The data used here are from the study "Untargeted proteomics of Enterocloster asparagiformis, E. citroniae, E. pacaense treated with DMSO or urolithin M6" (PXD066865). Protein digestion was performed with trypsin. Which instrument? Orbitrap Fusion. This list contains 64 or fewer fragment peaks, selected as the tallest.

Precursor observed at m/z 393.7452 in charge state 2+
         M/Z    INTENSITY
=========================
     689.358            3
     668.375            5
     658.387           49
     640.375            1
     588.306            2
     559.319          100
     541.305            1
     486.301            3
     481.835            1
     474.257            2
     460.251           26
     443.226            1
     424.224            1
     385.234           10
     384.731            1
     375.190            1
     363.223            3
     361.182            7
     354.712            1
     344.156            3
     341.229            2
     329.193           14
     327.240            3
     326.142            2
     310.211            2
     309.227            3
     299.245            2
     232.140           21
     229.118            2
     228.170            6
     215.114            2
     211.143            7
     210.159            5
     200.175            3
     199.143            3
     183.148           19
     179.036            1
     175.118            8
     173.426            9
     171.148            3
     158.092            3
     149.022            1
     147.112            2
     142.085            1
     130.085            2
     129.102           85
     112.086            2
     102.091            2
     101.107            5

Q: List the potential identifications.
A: KVVVEGR [secure]

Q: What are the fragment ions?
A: y1 +R at 175.118 | y2 +G at 232.140 | y3 +E at 361.182 | y4 +V at 460.251 | y5 +V at 559.319 | y6 +V at 658.387 | b2 +KV at 228.170 | b3 +V at 327.240 | y1-17 at 158.092 | y2-17 at 215.114 | y3-17 at 344.156 | y4-17 at 443.226 | y5-18 at 541.305 | y6-18 at 640.375 | b2-18 at 210.159 | b2-17 at 211.143 | b3-18 at 309.227 | b3-17 at 310.211 | a1 at 101.107 | a2 at 200.175 | a3 at 299.245 | prec-17^2+ at 385.234 | int VV-28 at 171.148 | int VV at 199.143 | int VE at 229.118 | immonium R-17 at 112.086

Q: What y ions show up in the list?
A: y1, y2, y3, y4, y5 and y6.